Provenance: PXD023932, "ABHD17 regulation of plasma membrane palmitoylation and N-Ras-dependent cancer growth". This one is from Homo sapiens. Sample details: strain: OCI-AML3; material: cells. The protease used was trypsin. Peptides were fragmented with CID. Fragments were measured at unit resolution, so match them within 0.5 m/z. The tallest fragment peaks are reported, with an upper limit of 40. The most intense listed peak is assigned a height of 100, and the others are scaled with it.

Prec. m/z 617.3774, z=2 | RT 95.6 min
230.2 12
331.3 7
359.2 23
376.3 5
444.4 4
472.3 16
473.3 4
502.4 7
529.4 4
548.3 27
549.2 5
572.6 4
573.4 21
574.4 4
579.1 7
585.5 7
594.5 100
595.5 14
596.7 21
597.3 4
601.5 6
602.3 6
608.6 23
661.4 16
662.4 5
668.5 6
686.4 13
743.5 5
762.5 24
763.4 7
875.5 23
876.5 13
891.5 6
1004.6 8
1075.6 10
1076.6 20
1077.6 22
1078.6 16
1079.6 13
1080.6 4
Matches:
* (tmt)-ELTLGS(fo)K(tmt) | strong
PTMs: a TMT 6/10/11-plex tag on the N-terminus, formylation on S6 and a TMT 6/10/11-plex tag on K7; Elemental formula: C49[13C]8H98N10[15N]2O17; Calculated mass: 1232.7382 Da; Precursor error: +1.7 ppm; Intensity explained: 44%
Peaks accounted for:
230.2 12 none
331.3 7 none
359.2 23 b1
376.3 5 y1
444.4 4 a2
472.3 16 b2
473.3 4 none
502.4 7 none
529.4 4 none
548.3 27 y3
549.2 5 y3 isotope
572.6 4 none
573.4 21 b3
574.4 4 b3 isotope
579.1 7 none
585.5 7 none
594.5 100 none
595.5 14 none
596.7 21 none
597.3 4 none
601.5 6 none
602.3 6 none
608.6 23 precursor-H2O++
661.4 16 y4
662.4 5 y4 isotope
668.5 6 b4-H2O
686.4 13 b4
743.5 5 b5
762.5 24 y5
763.4 7 y5 isotope
875.5 23 y6
876.5 13 y6 isotope
891.5 6 none
1004.6 8 none
1075.6 10 none
1076.6 20 none
1077.6 22 none
1078.6 16 none
1079.6 13 none
1080.6 4 none